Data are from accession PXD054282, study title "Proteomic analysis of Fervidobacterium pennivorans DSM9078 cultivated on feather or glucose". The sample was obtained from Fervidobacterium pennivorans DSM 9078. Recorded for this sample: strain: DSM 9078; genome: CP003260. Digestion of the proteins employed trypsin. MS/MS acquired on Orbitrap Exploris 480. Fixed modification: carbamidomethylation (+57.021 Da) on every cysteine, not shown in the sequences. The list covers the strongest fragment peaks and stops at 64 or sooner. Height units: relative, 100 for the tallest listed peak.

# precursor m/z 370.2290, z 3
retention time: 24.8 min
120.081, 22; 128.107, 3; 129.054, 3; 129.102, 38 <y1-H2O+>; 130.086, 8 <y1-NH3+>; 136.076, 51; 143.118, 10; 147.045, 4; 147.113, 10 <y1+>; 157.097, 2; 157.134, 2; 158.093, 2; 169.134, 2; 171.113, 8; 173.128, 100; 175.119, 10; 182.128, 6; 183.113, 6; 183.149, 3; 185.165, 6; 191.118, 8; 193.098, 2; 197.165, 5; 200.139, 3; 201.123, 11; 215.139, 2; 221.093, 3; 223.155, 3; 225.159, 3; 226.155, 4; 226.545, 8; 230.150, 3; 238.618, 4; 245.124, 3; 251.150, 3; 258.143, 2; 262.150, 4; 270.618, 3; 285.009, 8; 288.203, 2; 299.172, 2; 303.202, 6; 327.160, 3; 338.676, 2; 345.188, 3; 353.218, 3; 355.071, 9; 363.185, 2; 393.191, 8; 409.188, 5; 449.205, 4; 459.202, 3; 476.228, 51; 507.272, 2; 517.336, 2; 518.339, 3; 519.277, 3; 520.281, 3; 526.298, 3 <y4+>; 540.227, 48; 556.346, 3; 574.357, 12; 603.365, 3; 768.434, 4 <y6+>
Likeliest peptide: KVIEIHELK 0.90
Mods: none | Mass error: -0.0 ppm | Bonds covered: 3 of 8 | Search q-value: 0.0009 | Source protein: 1-phosphofructokinase (Ferpe_1774, H9UE84) | Organism: Fervidobacterium pennivorans | Measured neutral mass: 1107.665 Da | Residues whose order the peaks leave open: K1-I3, E4-I5, H6-L8